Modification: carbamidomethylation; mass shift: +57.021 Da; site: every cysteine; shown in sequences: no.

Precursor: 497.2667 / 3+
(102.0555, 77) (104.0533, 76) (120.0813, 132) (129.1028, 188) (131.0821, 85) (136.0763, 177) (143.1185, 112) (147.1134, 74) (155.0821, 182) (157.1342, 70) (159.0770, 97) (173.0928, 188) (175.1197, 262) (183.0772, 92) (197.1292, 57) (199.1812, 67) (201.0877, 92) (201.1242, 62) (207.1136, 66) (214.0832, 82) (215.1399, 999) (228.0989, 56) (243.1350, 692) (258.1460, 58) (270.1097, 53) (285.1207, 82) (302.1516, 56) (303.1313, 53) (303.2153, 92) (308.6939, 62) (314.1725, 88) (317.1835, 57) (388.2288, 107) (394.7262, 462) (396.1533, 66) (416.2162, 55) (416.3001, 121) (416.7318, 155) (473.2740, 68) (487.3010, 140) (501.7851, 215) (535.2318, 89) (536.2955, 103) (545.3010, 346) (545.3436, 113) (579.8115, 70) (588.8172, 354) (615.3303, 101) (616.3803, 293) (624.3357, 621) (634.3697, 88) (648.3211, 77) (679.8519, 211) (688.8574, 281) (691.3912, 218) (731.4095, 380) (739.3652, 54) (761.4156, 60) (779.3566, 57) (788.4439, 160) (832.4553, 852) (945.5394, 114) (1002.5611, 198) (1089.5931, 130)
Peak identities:
y1	175.1197
y2	303.2153
y3	416.3001
y4	545.3436
y5	616.3803
y5++	308.6939
y6	731.4095
y7	832.4553
y7++	416.7318
y8	945.5394
y8++	473.2740
y9	1002.5611
y9++	501.7851
y10	1089.5931
y10++	545.3010
y11++	588.8172
y12++	624.3357
y13++	688.8574
b2	243.1350
b3	314.1725
y10-H2O++	536.2955
y11-H2O++	579.8115
y12-H2O++	615.3303
y13-H2O++	679.8519
a2	215.1399
AS-CO internal	131.0821
AS internal	159.0770
EA-CO internal	173.0928
EA-H2O internal	183.0772
EA internal	201.0877
SGL internal	258.1460
ASSG internal	303.1313
imm E	102.0555
Hits:
* IEASSGLTDAEIKR | secure, 99%
Modifications: none | Calculated monoisotopic mass: 1488.7784 Da | Cleavages seen: 13 of 13 | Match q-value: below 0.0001 | Residues whose order the peaks leave open: none

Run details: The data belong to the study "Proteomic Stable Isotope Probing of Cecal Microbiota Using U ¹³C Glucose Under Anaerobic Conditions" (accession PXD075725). Sample details: organism: mouse cecal microbiota; treatment: 100% U-13C glucose labelling; medium: deoxygenated M9 medium with 0.3 g/L sodium thioglycolate; setting: anaerobic incubation. Cleavage enzyme: trypsin. MS2 spectra: HCD, acquired on Orbitrap Fusion Lumos.